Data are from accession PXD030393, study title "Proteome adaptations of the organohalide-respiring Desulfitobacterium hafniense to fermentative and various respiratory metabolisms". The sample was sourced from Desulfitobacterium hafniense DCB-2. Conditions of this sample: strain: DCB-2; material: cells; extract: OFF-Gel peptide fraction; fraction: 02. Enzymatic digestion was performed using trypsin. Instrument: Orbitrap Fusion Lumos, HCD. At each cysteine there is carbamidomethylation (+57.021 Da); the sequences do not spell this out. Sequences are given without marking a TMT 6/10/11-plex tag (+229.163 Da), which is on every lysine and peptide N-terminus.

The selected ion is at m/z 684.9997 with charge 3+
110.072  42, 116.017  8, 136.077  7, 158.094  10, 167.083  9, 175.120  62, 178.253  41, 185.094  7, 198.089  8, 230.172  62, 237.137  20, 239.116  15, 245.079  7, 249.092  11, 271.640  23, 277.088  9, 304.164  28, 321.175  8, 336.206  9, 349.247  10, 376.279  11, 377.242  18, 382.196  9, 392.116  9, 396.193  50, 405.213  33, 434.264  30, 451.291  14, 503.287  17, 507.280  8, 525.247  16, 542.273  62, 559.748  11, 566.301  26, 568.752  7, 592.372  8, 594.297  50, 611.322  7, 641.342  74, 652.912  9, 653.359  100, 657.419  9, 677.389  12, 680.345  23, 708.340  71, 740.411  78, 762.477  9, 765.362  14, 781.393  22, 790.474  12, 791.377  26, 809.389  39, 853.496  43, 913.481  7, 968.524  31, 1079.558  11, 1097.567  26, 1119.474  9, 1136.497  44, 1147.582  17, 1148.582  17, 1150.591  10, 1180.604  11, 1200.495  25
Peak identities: 740.411: y6; 641.342: y5; 708.340: b4; 175.120: y1; 230.172: tag ion; 542.273: y4; 594.297: b3; 1136.497: b8-CH4SO; 853.496: y7; 110.072: imm H; 809.389: b5; 405.213: y3; 968.524: y8; 434.264: b2; 304.164: y2; 791.377: b5-H2O; 566.301: a3; 1097.567: y9; 1200.495: b8; 271.640: y4 2+; 680.345: a4; 781.393: a5; 237.137: int. VH; 377.242: b1; 525.247: y4-NH3; 239.116: int. HT; 249.092: int. TM(+15.99); 1180.604: y10-CH4SO; 1079.558: y9-H2O; 349.247: a1; 158.094: y1-NH3; 336.206: int. VVH; 277.088: int. M(+15.99)E; 392.116: int. M(+15.99)ED; 321.175: y5 2+; 245.079: int. ED
Peptide call: FGCNTM(+15.99)EDIVVHTER [99%]
Modifications: oxidation on M6 | Molecular formula: C83[13C]4H138N23[15N]O29S2 | Calculated mass: 2051.9608 Da | Cleavages seen: 14 of 14 | Protein match: Global transcriptional regulator CodY (codY, B8FRG7) | Taxon: Desulfitobacterium hafniense | Precursor neutral mass: 2051.977 Da | Peptide ends: one end was not made by the enzyme